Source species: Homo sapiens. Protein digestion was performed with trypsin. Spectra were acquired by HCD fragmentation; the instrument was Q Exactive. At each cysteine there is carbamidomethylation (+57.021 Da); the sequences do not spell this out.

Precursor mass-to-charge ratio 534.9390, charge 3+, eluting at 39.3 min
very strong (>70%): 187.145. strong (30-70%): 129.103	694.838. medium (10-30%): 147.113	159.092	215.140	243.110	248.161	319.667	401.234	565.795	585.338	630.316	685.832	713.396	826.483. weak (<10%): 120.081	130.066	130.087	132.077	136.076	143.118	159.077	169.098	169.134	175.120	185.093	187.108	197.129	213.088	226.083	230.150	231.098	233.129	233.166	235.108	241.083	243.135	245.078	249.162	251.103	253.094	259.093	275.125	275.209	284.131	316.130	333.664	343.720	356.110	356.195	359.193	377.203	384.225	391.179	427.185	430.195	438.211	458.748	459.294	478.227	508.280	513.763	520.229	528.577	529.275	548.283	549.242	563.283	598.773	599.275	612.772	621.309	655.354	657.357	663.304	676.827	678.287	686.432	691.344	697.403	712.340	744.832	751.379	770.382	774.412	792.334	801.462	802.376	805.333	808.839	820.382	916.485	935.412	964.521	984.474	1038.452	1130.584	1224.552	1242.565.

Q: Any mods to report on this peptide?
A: No, there is none to report.

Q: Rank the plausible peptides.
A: TLEEDVDDRAPSKK
Certainty: confident
Other candidates: nothing close

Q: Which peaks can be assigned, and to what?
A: y_1 147.113, y_2 275.209, y_4 459.294, y_4 2+ 230.150, y_6 686.432, y_6 2+ 343.720, y_7 801.462, y_7 2+ 401.234, y_8 916.485, y_8 2+ 458.748, y_9 2+ 508.280, y_10 1130.584, y_10 2+ 565.795, y_11 2+ 630.316, y_12 2+ 694.838, y_13 2+ 751.379, b_2 215.140, y_1-H2O 129.103, y_1-NH3 130.087, y_11-H2O 2+ 621.309, y_12-H2O 2+ 685.832, b_2-H2O 197.129, b_11-NH3 1224.552, b_11-NH3 2+ 612.772, a_2 187.145, internal AP 169.098, internal PS 185.093, internal EE-CO 231.098, internal EE-H2O 241.083, internal LE 243.135, internal ED 245.078, internal EE 259.093, internal APSK 384.225

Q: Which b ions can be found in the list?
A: b2.

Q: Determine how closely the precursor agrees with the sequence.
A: +3.4 ppm, based on a calculated m/z of 534.9372.